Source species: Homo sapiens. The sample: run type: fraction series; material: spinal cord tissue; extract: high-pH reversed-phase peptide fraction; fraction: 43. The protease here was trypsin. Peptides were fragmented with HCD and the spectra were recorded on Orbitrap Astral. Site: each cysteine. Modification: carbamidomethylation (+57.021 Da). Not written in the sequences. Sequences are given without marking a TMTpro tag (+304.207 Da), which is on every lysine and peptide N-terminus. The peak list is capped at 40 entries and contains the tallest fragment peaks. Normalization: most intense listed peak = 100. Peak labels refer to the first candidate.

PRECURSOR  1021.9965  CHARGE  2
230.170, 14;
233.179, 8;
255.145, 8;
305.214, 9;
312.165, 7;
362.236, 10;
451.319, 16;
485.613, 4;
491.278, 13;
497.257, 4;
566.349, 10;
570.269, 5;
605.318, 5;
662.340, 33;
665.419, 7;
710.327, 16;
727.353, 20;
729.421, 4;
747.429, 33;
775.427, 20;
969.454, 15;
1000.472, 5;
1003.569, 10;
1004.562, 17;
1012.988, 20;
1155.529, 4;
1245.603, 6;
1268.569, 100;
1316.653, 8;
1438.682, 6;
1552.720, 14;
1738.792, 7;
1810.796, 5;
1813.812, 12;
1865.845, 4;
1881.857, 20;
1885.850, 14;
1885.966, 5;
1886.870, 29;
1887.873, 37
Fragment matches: y7 = 727.353 | y10 +NGA = 969.454 | y12 +GE = 1155.529 | y13 +P(ox) = 1268.569 | y15 +GL = 1438.682 | y16 +N = 1552.720 | b1 +G = 362.236 | b2 +E = 491.278 | b3 +N = 605.318 | b4 +G = 662.340 | b5 +L = 775.427 | b10 = 1245.603 | b11 +A = 1316.653 | y2-17 = 255.145 | y3-17 = 312.165 | y7-17 = 710.327 | a5 = 747.429 | precursor-18^2 = 1012.988 | whole tag = 305.214
Interpretation: GENGLP(ox)GENGAP(ox)GPMGPR
Confidence: low
Other contenders: GENGLP(ox)GENGAPGPM(ox)GPR, very low